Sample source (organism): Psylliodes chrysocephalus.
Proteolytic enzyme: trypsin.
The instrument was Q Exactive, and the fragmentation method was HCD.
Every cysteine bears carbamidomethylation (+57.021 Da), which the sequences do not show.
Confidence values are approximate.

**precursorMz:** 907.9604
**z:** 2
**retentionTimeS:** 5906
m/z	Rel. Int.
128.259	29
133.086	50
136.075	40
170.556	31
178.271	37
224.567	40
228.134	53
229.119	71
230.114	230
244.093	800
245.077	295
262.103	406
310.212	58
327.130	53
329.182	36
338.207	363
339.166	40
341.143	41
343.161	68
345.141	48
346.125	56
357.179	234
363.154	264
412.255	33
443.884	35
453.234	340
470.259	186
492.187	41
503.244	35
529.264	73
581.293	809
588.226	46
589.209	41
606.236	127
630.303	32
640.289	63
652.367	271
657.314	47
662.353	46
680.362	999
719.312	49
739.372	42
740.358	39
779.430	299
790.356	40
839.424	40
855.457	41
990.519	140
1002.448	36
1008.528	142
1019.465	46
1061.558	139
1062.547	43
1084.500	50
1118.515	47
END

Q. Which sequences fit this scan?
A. QLIDQVVQTALNETQD
Match confidence: 0.99

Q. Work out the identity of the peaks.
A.
- 228.134: internal-QV
- 229.119: internal-ID
- 230.114: internal-QT
- 244.093: y2-H2O
- 245.077: y2-NH3
- 262.103: y2
- 329.182: internal-VQT
- 338.207: b3-NH3
- 343.161: internal-DQV
- 345.141: y3-H2O
- 346.125: y3-NH3
- 357.179: internal-IDQ
- 363.154: y3
- 453.234: b4-NH3
- 470.259: b4
- 492.187: y4
- 581.293: b5-NH3
- 588.226: y5-H2O
- 589.209: y5-NH3
- 606.236: y5
- 680.362: b6-NH3
- 719.312: y6
- 779.430: b7-NH3
- 790.356: y7
- 1002.448: y9-NH3
- 1008.528: b9-NH3
- 1019.465: y9
- 1118.515: y10

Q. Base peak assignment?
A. You are looking at b6-NH3 at m/z 680.362, which corresponds to the first 6 residues (QLIDQV), charge 1+ after loss of ammonia.

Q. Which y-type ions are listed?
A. y2, y3, y4, y5, y6, y7, y9 and y10.

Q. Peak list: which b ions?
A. b4.

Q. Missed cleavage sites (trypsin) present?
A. It has none.